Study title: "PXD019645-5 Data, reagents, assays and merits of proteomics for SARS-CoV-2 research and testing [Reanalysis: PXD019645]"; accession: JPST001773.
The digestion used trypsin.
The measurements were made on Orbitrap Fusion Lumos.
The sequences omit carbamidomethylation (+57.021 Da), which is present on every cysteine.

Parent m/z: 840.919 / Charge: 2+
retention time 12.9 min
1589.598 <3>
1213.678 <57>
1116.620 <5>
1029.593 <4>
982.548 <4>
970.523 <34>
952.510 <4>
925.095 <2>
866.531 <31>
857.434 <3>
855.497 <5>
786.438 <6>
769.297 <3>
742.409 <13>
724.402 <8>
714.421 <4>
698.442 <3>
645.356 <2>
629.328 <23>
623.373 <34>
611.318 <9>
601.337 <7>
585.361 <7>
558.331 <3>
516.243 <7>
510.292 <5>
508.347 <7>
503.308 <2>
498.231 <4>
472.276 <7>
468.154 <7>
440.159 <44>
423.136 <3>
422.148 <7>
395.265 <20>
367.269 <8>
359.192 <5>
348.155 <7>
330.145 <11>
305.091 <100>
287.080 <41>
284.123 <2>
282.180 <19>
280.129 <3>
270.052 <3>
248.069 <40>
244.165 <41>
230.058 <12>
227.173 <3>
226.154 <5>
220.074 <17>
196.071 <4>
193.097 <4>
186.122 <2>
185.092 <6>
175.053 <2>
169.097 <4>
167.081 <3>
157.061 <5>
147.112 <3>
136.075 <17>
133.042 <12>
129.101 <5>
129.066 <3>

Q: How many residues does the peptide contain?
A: Length: 15 residues.

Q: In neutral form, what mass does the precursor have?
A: Result 1679.823 Da; calc: (m/z − 1.00728) × 2.

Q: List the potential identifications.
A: CSGYPSYPALIIDPK 99%

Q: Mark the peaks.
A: 129.101 = y1-H2O+, 133.042 = a1+, 136.075 = imm(Y), 147.112 = y1+, 167.081 = int(PS-H2O), 169.097 = int(PA), 185.092 = int(PS), 220.074 = a2+, 226.154 = y2-H2O+, 227.173 = int(LI), 230.058 = b2-H2O+, 244.165 = y2+, 248.069 = b2+, 282.180 = int(PAL), 287.080 = b3-H2O+, 305.091 = b3+, 330.145 = int(YPS-H2O), 348.155 = int(YPS), 359.192 = y3+, 395.265 = int(PALI), 440.159 = a4+, 468.154 = b4+, 472.276 = y4+, 508.347 = int(PALII), 516.243 = int(PSYPA), 585.361 = y5+, 623.373 = int(PALIID), 629.328 = int(PSYPAL), 698.442 = y6+, 866.531 = y8+, 1029.593 = y9+, 1116.620 = y10+, 1213.678 = y11+